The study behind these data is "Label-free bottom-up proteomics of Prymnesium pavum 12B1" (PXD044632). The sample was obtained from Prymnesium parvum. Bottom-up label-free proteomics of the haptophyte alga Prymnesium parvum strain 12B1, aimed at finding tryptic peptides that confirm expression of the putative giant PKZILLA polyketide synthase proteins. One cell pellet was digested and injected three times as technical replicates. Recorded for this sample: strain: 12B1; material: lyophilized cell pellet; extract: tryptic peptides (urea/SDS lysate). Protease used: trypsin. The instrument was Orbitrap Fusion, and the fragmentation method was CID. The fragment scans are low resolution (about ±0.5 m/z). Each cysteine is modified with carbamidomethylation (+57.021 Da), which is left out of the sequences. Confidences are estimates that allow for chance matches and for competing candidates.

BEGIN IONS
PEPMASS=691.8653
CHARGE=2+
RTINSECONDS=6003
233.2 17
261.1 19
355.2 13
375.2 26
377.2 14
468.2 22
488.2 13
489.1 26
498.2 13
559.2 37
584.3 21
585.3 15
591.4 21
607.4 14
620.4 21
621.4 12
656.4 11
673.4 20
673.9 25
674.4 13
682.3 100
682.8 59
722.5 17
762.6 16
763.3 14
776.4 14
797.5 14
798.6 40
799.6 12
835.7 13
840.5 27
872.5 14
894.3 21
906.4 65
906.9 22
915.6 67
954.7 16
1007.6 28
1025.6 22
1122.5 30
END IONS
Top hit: FLSEALDGYVLR, very likely
Elemental formula: C64H99N15O19; Calculated mass: 1381.7242 Da; Precursor mass error: -5.9 ppm; Intensity explained: 25%; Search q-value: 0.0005; From protein: ABC transporter domain-containing protein (AB1Y20_022563, A0AB34JHY1); Location: 310-321; Protein's organism: Prymnesium parvum; Order taken from the database: F1-L2, S3-E4, G8-R12
What each peak is: 233.2: a2+; 261.1: b2+; 607.4: y5+; 682.8: prec-H2O++; 722.5: y6+; 776.4: b7+; 835.7: y7+; 906.4: y8+; 1122.5: y10+